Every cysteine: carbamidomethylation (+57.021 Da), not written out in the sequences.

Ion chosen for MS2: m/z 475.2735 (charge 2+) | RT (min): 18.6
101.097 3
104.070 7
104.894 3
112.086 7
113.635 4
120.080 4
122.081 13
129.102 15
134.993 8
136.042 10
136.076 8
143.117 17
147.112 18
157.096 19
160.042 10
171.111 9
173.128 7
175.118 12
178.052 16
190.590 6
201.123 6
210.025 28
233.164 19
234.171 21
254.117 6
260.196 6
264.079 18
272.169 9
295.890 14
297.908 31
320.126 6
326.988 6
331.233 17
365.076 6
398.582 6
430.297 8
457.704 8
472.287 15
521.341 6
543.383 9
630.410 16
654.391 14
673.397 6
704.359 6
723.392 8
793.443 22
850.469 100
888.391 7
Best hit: VGM(+31.99)SLVALK
Estimated probability: 90%
Modified residues: dioxidation on M3; Calculated mass: 948.5314 Da; Precursor error: +1.1 ppm; Intensity explained: 38%; Cleavages seen: 8 of 8; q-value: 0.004; From protein: Histone H1t (H1-6, P22492); Observed mass: 948.532 Da
Assigned peaks:
101.097 3 unassigned
104.070 7 unassigned
104.894 3 unassigned
112.086 7 unassigned
113.635 4 unassigned
120.080 4 unassigned
122.081 13 unassigned
129.102 15 a2
134.993 8 unassigned
136.042 10 unassigned
136.076 8 unassigned
143.117 17 unassigned
147.112 18 y1
157.096 19 b2
160.042 10 unassigned
171.111 9 unassigned
173.128 7 unassigned
175.118 12 unassigned
178.052 16 unassigned
190.590 6 unassigned
201.123 6 unassigned
210.025 28 unassigned
233.164 19 unassigned
234.171 21 unassigned
254.117 6 unassigned
260.196 6 y2
264.079 18 unassigned
272.169 9 unassigned
295.890 14 unassigned
297.908 31 unassigned
320.126 6 b3
326.988 6 unassigned
331.233 17 y3
365.076 6 unassigned
398.582 6 unassigned
430.297 8 y4
457.704 8 unassigned
472.287 15 unassigned
521.341 6 unassigned
543.383 9 y5
630.410 16 y6
654.391 14 unassigned
673.397 6 unassigned
704.359 6 unassigned
723.392 8 unassigned
793.443 22 y7
850.469 100 y8
888.391 7 unassigned

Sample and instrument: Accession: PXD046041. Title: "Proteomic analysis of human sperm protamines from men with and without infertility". Biological source: Homo sapiens. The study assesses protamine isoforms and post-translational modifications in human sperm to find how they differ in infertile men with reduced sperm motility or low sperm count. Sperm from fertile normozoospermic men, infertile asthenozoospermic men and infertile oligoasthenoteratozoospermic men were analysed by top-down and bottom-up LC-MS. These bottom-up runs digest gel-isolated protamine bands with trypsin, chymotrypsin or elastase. Recorded for this sample: material: sperm; extract: acid-extracted protamines, gel bands of protamine 1 and 2. Enzymatic digestion was performed using trypsin. Spectra from Orbitrap Fusion Lumos.